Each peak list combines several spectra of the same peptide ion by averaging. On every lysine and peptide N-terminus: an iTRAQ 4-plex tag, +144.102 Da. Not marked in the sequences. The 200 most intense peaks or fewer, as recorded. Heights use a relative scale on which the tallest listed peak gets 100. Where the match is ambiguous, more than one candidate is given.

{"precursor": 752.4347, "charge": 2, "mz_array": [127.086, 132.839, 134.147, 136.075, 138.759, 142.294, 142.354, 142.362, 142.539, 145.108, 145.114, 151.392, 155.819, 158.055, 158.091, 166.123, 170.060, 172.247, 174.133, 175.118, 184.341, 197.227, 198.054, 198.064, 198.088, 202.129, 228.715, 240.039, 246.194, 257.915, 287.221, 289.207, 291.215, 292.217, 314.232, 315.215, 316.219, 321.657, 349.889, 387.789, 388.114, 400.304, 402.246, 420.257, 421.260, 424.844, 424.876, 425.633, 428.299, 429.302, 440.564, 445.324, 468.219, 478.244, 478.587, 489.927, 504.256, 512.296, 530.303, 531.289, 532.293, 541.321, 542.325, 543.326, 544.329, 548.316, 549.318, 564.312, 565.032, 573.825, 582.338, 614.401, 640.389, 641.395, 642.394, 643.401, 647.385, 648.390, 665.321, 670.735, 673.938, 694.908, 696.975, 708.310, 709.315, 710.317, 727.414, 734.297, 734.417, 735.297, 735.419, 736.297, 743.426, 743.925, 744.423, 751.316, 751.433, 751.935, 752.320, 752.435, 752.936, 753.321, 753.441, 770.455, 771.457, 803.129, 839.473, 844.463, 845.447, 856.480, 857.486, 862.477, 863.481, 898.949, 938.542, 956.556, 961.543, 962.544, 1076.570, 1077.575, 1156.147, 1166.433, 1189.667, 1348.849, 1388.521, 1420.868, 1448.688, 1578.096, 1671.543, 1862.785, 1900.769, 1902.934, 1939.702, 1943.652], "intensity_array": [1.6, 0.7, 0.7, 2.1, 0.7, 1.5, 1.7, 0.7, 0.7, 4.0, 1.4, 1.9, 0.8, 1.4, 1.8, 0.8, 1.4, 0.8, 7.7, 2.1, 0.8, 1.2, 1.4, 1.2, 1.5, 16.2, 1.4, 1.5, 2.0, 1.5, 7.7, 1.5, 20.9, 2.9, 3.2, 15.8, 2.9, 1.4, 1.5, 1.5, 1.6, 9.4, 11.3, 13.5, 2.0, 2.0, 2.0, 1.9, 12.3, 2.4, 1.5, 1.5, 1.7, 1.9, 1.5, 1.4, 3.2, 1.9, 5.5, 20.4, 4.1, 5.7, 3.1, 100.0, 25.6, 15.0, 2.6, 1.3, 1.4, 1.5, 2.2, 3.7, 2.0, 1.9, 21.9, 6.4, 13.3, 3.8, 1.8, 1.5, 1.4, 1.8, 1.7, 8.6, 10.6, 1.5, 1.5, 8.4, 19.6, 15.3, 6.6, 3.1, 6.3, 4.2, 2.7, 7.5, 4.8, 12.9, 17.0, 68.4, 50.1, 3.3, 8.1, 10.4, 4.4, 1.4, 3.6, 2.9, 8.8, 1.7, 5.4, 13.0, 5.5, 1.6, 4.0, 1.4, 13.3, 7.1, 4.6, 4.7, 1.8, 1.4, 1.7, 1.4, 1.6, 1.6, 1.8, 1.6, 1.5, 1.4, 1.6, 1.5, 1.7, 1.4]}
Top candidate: GILDVQSVQEK (high, 99%)
Mods: only the fixed ones; Theoretical neutral mass: 1502.8548 Da; Intensity explained: 73%
Labelled peaks: tag ion (145.108), b1 (202.129), a2 (287.221), y1 (291.215), y1 isotope (292.217), b2 (315.215), b2 isotope (316.219), a3 (400.304), y2-H2O (402.246), y2 (420.257), y2 isotope (421.260), b3 (428.299), b3 isotope (429.302), y3-H2O (530.303), y3-NH3 (531.289), y3-NH3 isotope (532.293), b4 (543.326), b4 isotope (544.329), y3 (548.316), y3 isotope (549.318), a5 (614.401), b5 (642.394), b5 isotope (643.401), y4 (647.385), y4 isotope (648.390), y5 (734.417), y5 isotope (735.419), parent-H2O++ (743.426), parent-H2O++ isotope (743.925), parent-H2O++ 2nd isotope (744.423), parent++ (752.435), parent++ isotope (752.936), parent++ 2nd isotope (753.441), b6 (770.455), b6 isotope (771.457), b7-H2O (839.473), y6-H2O (844.463), y6-NH3 (845.447), b7 (857.486), y6 (862.477), y6 isotope (863.481), b8-H2O (938.542), b8 (956.556), y7 (961.543), y7 isotope (962.544), y8 (1076.570), y8 isotope (1077.575)

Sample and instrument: The sample was obtained from Plasmodium falciparum. For these spectra the fragmentation method was HCD.